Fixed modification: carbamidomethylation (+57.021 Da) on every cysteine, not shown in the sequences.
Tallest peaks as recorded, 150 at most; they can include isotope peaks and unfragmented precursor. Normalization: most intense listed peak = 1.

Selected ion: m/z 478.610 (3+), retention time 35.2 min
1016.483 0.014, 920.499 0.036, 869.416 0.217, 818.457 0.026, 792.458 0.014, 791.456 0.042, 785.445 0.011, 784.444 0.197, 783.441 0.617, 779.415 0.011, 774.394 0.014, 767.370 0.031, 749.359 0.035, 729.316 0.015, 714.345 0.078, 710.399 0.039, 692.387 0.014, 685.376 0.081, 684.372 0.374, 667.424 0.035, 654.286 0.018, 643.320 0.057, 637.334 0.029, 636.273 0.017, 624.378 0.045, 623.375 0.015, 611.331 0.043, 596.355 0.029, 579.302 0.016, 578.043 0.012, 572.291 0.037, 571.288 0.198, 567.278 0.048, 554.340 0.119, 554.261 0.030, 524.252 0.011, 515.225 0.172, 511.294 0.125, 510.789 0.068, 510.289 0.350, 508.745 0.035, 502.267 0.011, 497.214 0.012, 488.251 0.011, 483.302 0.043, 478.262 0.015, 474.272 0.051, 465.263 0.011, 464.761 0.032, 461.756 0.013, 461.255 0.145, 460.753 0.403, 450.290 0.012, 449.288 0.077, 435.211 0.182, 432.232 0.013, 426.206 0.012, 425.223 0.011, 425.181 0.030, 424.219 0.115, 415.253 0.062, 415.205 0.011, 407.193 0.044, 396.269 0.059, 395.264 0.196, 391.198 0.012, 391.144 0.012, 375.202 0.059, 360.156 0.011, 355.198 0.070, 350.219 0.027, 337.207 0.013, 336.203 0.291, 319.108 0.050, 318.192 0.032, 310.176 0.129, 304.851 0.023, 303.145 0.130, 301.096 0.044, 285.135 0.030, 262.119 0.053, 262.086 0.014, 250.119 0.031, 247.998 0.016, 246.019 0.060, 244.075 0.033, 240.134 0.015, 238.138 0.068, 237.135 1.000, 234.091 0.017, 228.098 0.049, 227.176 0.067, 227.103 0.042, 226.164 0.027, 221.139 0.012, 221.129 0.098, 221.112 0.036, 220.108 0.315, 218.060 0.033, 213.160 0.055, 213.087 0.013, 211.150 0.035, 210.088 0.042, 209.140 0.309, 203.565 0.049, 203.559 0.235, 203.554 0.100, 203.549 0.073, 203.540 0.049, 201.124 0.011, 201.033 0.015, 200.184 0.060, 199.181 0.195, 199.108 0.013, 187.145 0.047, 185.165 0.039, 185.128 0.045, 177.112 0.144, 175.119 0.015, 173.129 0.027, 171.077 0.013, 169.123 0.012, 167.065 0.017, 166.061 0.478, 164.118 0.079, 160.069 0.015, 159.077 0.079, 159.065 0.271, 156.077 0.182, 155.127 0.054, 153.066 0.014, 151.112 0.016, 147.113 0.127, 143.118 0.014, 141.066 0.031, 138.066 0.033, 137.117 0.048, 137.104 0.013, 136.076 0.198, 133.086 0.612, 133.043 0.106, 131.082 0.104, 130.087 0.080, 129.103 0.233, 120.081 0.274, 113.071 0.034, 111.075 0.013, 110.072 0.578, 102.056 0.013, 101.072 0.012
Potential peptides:
- GTKKVHVIFNYK 90%
Mods: none; Share of listed intensity explained: 39%; Backbone bonds with an ion: 9 of 11; Protein match: Calreticulin (CALR, P27797); Position in protein: 140-151; Protein's organism: Homo sapiens; Neutral mass: 1432.808 Da; Residues the ladder does not order: G1-T2
Ions assigned:
  783.441 y6
  110.072 H immonium
  460.753 y7(2+)
  684.372 y5
  510.289 y8(2+)
  336.203 int(VHV)
  120.081 F immonium
  129.103 y1-H2O
  136.076 Y immonium
  571.288 y4
  784.444 y6 isotope
  461.255 y7(2+) isotope
  310.176 y2
  147.113 y1
  424.219 y3
  131.082 a2
  685.376 y5 isotope
  130.087 y1-NH3
  159.077 b2
  449.288 int(VHVI)
  510.789 y8(2+) isotope
  375.202 int(IFN)
  474.272 int(VIFN)
  407.193 y3-NH3
  572.291 y4 isotope
  920.499 y7
  141.066 b2-H2O
  554.261 y4-NH3
  425.181 int(FNY)
  350.219 int(HVI)
  461.756 y7(2+) 2nd isotope
  111.075 H immonium isotope
  337.207 int(VHV) isotope
  450.290 int(VHVI) isotope
  785.445 y6 2nd isotope
  425.223 y3 isotope

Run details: Sampled organism(s): Homo sapiens. The sample: strain: HEK293; material: cells; method: SILAC labelling; fraction: 02. MS/MS fragmentation: HCD.